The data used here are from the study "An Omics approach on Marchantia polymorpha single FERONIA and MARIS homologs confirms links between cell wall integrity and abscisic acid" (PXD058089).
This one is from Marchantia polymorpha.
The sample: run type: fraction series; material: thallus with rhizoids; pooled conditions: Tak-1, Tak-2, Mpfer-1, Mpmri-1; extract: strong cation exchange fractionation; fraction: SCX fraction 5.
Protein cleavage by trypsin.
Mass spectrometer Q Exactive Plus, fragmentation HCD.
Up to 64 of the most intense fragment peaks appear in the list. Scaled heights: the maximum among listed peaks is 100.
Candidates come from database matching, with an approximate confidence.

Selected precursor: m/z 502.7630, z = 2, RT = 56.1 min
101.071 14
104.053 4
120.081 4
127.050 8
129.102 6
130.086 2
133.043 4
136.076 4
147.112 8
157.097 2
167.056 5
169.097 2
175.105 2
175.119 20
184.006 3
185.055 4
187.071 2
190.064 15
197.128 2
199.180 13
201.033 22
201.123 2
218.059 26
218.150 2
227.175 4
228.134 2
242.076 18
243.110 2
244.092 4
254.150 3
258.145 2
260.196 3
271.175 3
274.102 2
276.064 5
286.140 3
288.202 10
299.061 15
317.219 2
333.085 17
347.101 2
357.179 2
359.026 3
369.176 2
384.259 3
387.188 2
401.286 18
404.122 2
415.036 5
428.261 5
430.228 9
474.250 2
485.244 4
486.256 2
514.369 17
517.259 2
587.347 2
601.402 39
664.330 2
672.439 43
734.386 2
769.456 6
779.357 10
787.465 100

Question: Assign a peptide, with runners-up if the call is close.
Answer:
#1 GC(+57.02)DASILLR (0.99)

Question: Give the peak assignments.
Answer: 133.043 is Imm-C(cam); 175.119 is y1; 187.071 is internal-DA; 190.064 is a2; 201.123 is internal-SI; 218.059 is b2; 271.175 is y2-NH3; 274.102 is internal-DAS; 276.064 is internal-C(+57.02)D; 288.202 is y2; 333.085 is b3; 347.101 is internal-C(+57.02)DA; 384.259 is y3-NH3; 387.188 is internal-DASI; 401.286 is y3; 404.122 is b4; 474.250 is y8^2; 514.369 is y4; 601.402 is y5; 672.439 is y6; 769.456 is y7-H2O; 787.465 is y7
Probably co-isolated: LIDFSPGEK (2+), giving 147.112 is y1; 227.175 is b2; 430.228 is y4; 517.259 is y5; 664.330 is y6; 779.357 is y7